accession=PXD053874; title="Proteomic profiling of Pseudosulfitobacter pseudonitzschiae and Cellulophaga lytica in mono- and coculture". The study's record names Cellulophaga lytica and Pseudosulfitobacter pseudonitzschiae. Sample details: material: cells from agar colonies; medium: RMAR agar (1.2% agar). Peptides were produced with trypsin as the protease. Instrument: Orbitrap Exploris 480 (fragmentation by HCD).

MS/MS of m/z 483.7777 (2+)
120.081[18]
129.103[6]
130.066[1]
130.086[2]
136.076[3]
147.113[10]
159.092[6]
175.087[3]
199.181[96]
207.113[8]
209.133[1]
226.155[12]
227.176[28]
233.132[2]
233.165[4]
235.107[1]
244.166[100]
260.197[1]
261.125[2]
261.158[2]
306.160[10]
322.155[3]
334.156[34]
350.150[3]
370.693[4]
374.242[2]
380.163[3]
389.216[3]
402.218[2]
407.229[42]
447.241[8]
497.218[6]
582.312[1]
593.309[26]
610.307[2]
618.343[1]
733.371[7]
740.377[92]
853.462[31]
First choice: LLFWYPK - 99%
Calculated monoisotopic mass: 965.5375 Da
Share of listed intensity explained: 95%
Cleavages seen: 6 of 6
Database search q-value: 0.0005
From protein: Thioredoxin peroxidase (Celly_3027, F0RCW2)
Protein's organism: Cellulophaga lytica
Ion assignments:
244.17: y2
199.18: a2
740.38: y5
407.23: y3
334.16: FW internal
853.46: y6
227.18: b2
593.31: y4
120.08: imm. F
226.16: y2-H2O
306.16: FW-CO internal
147.11: y1
447.24: LFW internal
159.09: imm. W
497.22: FWY internal
129.10: y1-H2O
233.17: LF-CO internal
370.69: y5^2+
389.22: y3-H2O
350.15: WY internal
322.16: WY-CO internal
136.08: imm. Y
261.13: YP internal
130.09: y1-NH3
374.24: b3
261.16: LF internal
610.31: LFWY internal